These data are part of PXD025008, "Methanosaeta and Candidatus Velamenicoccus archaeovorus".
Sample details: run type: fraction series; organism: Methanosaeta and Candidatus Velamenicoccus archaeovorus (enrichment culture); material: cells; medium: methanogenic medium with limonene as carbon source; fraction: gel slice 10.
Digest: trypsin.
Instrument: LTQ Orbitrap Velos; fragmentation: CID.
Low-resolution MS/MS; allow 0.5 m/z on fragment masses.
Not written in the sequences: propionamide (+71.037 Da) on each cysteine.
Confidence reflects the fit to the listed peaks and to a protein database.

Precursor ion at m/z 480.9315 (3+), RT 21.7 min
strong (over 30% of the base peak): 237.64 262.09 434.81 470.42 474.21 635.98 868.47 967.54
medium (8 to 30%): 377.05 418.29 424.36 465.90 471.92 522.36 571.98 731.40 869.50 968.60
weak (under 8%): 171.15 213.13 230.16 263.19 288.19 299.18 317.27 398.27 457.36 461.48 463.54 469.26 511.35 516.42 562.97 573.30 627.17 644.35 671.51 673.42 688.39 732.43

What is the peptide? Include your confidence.
VAQVINKDVPDSR
How sure: 99%

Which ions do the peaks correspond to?
- b2, 171.15
- y4^2+, 237.64
- y2, 262.09
- b3, 299.18
- y3 or b7^2+, 377.05
- b4, 398.27
- y11-H2O^3+, 418.29
- y11^3+, 424.36
- b8^2+, 434.81
- y8^2+, 465.90
- y4, 474.21
- b5, 511.35
- y9^2+, 522.36
- y10-H2O^2+, 562.97
- y10^2+, 571.98
- y5, 573.30
- y11^2+, 635.98
- y12^2+, 671.51
- y6, 688.39
- b8, 868.47
- b8 iso1, 869.50
- b9, 967.54
- b9 iso1, 968.60

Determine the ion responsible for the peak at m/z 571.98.
The ion at m/z 571.98 is y10^2+, corresponding to the last 10 residues (VINKDVPDSR), charge 2+.